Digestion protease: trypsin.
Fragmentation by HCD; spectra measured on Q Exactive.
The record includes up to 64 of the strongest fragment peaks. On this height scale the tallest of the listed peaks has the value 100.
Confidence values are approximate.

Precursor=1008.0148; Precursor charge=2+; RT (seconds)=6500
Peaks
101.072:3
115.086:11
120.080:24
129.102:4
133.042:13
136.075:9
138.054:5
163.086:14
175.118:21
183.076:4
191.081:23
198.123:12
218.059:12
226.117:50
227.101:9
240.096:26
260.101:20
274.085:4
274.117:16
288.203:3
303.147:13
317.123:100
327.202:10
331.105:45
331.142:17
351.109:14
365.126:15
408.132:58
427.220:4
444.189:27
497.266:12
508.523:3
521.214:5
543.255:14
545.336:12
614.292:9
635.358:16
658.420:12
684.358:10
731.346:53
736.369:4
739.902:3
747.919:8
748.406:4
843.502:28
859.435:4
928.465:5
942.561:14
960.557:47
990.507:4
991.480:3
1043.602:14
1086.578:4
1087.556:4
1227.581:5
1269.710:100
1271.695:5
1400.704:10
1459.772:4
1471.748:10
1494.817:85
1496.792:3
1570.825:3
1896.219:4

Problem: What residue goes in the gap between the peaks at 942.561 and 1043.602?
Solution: The spacing comes out at 101.041. That corresponds to threonine (T), residue mass 101.048.

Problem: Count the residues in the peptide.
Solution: Its length is 18 residues.

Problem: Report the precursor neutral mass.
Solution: 2014.015 Da, found by subtracting 1.00728 from the m/z and multiplying the difference by 2.

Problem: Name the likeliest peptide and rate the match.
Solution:
1. (+43.01)-FC(+57.02)GLPQPETVGQLGTVLR: probable

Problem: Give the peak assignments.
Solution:
mz,ion
1269.710,y12
1494.817,y14
408.132,b3
226.117,internal PQ
843.502,y8
120.080,imm. F
191.081,b1
175.118,y1
331.142,internal C(+57.02)GL
635.358,y12^2+
163.086,a1
942.561,y9
1043.602,y10
351.109,b2
133.042,imm. C(cam)
198.123,internal PQ-28
218.059,internal C(+57.02)G
658.420,y6
545.336,y5
227.101,internal PE
747.919,y14^2+
521.214,b4
101.072,imm. Q
288.203,y2

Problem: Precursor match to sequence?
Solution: That is an error of -7.7 ppm, since the calculated m/z is 1008.0226.

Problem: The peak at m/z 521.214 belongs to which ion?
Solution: The peak at m/z 521.214 comes from b4, that is, the first 4 residues (FCGL), charge 1+.